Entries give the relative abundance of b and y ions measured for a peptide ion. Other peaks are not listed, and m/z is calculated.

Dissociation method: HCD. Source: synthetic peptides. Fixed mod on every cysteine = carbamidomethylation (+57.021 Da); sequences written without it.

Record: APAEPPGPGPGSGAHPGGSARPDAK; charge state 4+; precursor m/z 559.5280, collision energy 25
Peak: 147.113 / 2 (y1); Peak: 169.097 / 17 (b2); Peak: 218.150 / 20 (y2); Peak: 369.177 / 1 (b4); Peak: 466.230 / 42 (b5)
Peak: 478.251 / 11 (y10 2+); Peak: 487.911 / 51 (y16 3+); Peak: 506.918 / 2 (y17 3+); Peak: 539.269 / 73 (y18 3+); Peak: 546.781 / 3 (y11 2+)
Peak: 558.276 / 5 (y19 3+); Peak: 590.627 / 100 (y20 3+); Peak: 610.810 / 7 (y13 2+); Peak: 620.304 / 31 (b7); Peak: 640.805 / 2 (b15 2+)
Peak: 654.326 / 9 (y14 2+); Peak: 673.321 / 16 (b23 3+); Peak: 682.837 / 11 (y15 2+); Peak: 689.672 / 35 (y23 3+); Peak: 731.363 / 54 (y16 2+)
Peak: 759.874 / 31 (y17 2+); Peak: 774.378 / 14 (b9); Peak: 789.868 / 3 (b19 2+); Peak: 801.421 / 2 (y8); Peak: 808.400 / 14 (y18 2+)
Peak: 836.911 / 7 (y19 2+); Peak: 885.438 / 5 (y20 2+); Peak: 955.496 / 3 (y10)

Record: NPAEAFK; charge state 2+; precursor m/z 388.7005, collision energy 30
Peak: 147.113 / 64 (y1); Peak: 212.103 / 10 (b2); Peak: 283.140 / 2 (b3); Peak: 294.181 / 71 (y2); Peak: 331.679 / 100 (y6 2+)
Peak: 365.218 / 44 (y3); Peak: 412.183 / 2 (b4); Peak: 494.261 / 33 (y4); Peak: 565.298 / 72 (y5)

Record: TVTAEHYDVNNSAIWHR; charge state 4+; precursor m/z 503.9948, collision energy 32
Peak: 156.593 / 2 (y2 2+); Peak: 175.119 / 25 (y1); Peak: 201.123 / 35 (b2); Peak: 249.632 / 9 (y3 2+); Peak: 295.156 / 4 (y7 3+)
Peak: 302.171 / 1 (b3); Peak: 306.174 / 13 (y4 2+); Peak: 312.178 / 26 (y2); Peak: 341.693 / 4 (y5 2+); Peak: 385.209 / 4 (y6 2+)
Peak: 442.230 / 1 (y7 2+); Peak: 498.257 / 100 (y3); Peak: 499.252 / 30 (y8 2+); Peak: 504.576 / 1 (y12 3+); Peak: 508.738 / 1 (b9 2+)
Peak: 604.952 / 7 (y15 3+); Peak: 606.299 / 3 (y10 2+); Peak: 611.341 / 71 (y4); Peak: 622.781 / 1 (b11 2+); Peak: 637.975 / 1 (y16 3+)
Peak: 682.378 / 51 (y5); Peak: 687.831 / 4 (y11 2+); Peak: 769.410 / 22 (y6); Peak: 820.882 / 2 (y13 2+); Peak: 883.453 / 8 (y7)
Peak: 917.400 / 1 (b8); Peak: 997.496 / 4 (y8); Peak: 1016.468 / 4 (b9); Peak: 1130.511 / 1 (b10)

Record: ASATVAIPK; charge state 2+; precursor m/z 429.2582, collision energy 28
Peak: 147.113 / 6 (y1); Peak: 159.076 / 37 (b2); Peak: 230.114 / 2 (b3); Peak: 244.166 / 100 (y2); Peak: 264.181 / 2 (y5 2+)
Peak: 314.705 / 4 (y6 2+); Peak: 331.161 / 4 (b4); Peak: 350.224 / 2 (y7 2+); Peak: 357.250 / 13 (y3); Peak: 393.740 / 1 (y8 2+)
Peak: 428.287 / 29 (y4); Peak: 430.230 / 7 (b5); Peak: 501.267 / 2 (b6); Peak: 527.355 / 29 (y5); Peak: 614.351 / 1 (b7)
Peak: 628.403 / 46 (y6); Peak: 699.440 / 45 (y7); Peak: 786.472 / 16 (y8)

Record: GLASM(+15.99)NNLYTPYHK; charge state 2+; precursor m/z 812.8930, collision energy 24
Peak: 147.113 / 10 (y1); Peak: 171.113 / 12 (b2); Peak: 242.150 / 8 (b3); Peak: 284.172 / 20 (y2); Peak: 329.182 / 6 (b4)
Peak: 447.235 / 6 (y3); Peak: 544.288 / 100 (y4); Peak: 645.336 / 57 (y5); Peak: 648.806 / 10 (y10 2+); Peak: 692.322 / 53 (y11 2+)
Peak: 727.840 / 52 (y12 2+); Peak: 808.399 / 38 (y6); Peak: 817.387 / 8 (b8); Peak: 921.483 / 17 (y7); Peak: 980.451 / 12 (b9)
Peak: 1035.526 / 8 (y8); Peak: 1081.498 / 16 (b10); Peak: 1149.569 / 28 (y9); Peak: 1296.604 / 9 (y10); Peak: 1383.636 / 10 (y11)
Peak: 1454.673 / 7 (y12)

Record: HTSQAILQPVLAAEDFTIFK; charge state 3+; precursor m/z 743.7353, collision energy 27
Peak: 147.113 / 14 (y1); Peak: 294.181 / 17 (y2); Peak: 319.666 / 17 (b6 2+); Peak: 376.208 / 42 (b7 2+); Peak: 440.238 / 22 (b8 2+)
Peak: 488.764 / 23 (b9 2+); Peak: 525.242 / 25 (b5); Peak: 538.298 / 17 (b10 2+); Peak: 638.326 / 76 (b6); Peak: 675.869 / 38 (y12 2+)
Peak: 751.410 / 42 (b7); Peak: 770.408 / 17 (y6); Peak: 879.468 / 100 (b8); Peak: 899.451 / 28 (y7); Peak: 970.488 / 58 (y8)
Peak: 1041.525 / 62 (y9); Peak: 1075.589 / 24 (b10); Peak: 1154.609 / 51 (y10); Peak: 1350.730 / 45 (y12)

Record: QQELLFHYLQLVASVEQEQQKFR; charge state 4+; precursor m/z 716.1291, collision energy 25
Peak: 175.119 / 2 (y1); Peak: 257.124 / 9 (b2); Peak: 322.187 / 2 (y2); Peak: 386.167 / 2 (b3); Peak: 448.735 / 4 (b7 2+)
Peak: 450.282 / 2 (y3); Peak: 483.588 / 3 (y12 3+); Peak: 499.251 / 1 (b4); Peak: 530.267 / 4 (b8 2+); Peak: 546.775 / 7 (y8 2+)
Peak: 563.969 / 4 (y14 3+); Peak: 586.809 / 6 (b9 2+); Peak: 596.309 / 11 (y9 2+); Peak: 639.826 / 39 (y10 2+); Peak: 650.838 / 5 (b10 2+)
Peak: 656.018 / 2 (y16 3+); Peak: 675.344 / 100 (y11 2+); Peak: 701.704 / 13 (y17 3+); Peak: 706.399 / 4 (y5); Peak: 707.380 / 19 (b11 2+)
Peak: 724.878 / 63 (y12 2+); Peak: 750.727 / 25 (y18 3+); Peak: 781.420 / 38 (y13 2+); Peak: 788.422 / 36 (y19 3+); Peak: 792.433 / 2 (b13 2+)
Peak: 826.116 / 14 (y20 3+); Peak: 835.442 / 4 (y6); Peak: 845.450 / 25 (y14 2+); Peak: 869.131 / 29 (y21 3+); Peak: 901.992 / 14 (y15 2+)
Peak: 911.817 / 3 (y22 3+); Peak: 963.501 / 2 (y7); Peak: 983.523 / 10 (y16 2+); Peak: 1092.543 / 2 (y8)

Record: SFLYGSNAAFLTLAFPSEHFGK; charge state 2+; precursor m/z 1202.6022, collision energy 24
Peak: 348.192 / 20 (b3); Peak: 488.262 / 17 (y4); Peak: 801.389 / 100 (y7); Peak: 840.389 / 14 (b8); Peak: 947.478 / 10 (y18 2+)
Peak: 948.457 / 41 (y8); Peak: 1019.495 / 44 (y9); Peak: 1029.010 / 24 (y19 2+); Peak: 1132.579 / 20 (y10); Peak: 1233.626 / 38 (y11)
Peak: 1346.710 / 34 (y12); Peak: 1456.747 / 16 (b14); Peak: 1493.779 / 34 (y13); Peak: 1564.816 / 21 (y14); Peak: 1635.853 / 15 (y15)